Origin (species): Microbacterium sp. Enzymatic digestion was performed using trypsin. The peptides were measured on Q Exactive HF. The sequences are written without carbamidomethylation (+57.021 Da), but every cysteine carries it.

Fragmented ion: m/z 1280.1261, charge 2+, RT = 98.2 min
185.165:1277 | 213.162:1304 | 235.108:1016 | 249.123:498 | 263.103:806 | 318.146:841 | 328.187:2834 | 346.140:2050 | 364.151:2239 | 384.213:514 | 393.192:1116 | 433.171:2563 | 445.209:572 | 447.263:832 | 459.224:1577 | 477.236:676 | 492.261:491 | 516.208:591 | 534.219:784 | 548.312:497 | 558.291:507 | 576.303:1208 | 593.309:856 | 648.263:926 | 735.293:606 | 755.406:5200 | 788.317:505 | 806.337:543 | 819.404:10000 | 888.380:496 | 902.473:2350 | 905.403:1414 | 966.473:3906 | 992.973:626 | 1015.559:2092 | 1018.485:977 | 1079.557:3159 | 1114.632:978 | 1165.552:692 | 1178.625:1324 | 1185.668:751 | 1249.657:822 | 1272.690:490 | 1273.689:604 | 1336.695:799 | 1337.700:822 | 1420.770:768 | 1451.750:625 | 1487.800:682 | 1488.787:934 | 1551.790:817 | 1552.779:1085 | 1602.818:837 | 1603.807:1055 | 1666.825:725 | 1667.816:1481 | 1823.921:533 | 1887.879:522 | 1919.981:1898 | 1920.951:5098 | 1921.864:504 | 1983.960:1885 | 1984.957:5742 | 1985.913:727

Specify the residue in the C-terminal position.
R, arginine.

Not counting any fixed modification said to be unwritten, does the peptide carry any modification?
Yes, the following: oxidation on M22.

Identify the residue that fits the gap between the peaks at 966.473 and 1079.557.
It works out to 113.084, which fits leucine or isoleucine (L/I) (residue mass 113.084).

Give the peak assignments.
* 393.192 = y3+ +AM(ox)R
* 492.261 = y4+ +V
* 593.309 = y5+ +T
* 819.404 = y7+ +PE
* 966.473 = y8+ +F
* 1079.557 = y9+ +L
* 1178.625 = y10+ +V
* 1249.657 = y11+ +A
* 1336.695 = y12+ +S
* 1551.790 = y14+ +TN
* 1666.825 = y15+ +D
* 1983.960 = y18+ +PGY
* 213.162 = b2+ +LV
* 328.187 = b3+ +D
* 576.303 = b5+ +FT
* 755.406 = y7-CH4SO+
* 902.473 = y8-CH4SO+
* 1015.559 = y9-CH4SO+
* 1114.632 = y10-CH4SO+
* 1185.668 = y11-CH4SO+
* 1272.690 = y12-CH4SO+
* 1602.818 = y15-CH4SO+
* 558.291 = b5-H2O+
* 185.165 = a2+
* 548.312 = a5+
* 318.146 = int. PGY
* 346.140 = int. DFT-H2O
* 364.151 = int. DFT
* 433.171 = int. PGYD
* 534.219 = int. PGYDT
* 648.263 = int. PGYDTN
* 1273.689 = y12-CH4SO+ 13C
* 1337.700 = y12+ 13C

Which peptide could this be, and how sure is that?
LVDFTPGYDTNSAVLFPETVAM(ox)R, 99%

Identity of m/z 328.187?
The peak at m/z 328.187 comes from b3+, that is, the first 3 residues (LVD), charge 1+.

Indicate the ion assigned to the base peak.
m/z 819.404 = y7+; the last 7 residues (PETVAMR), charge 1+.

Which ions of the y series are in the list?
y3, y4, y5, y7, y8, y9, y10, y11, y12, y14, y15 and y18.

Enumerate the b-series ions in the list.
b2, b3 and b5.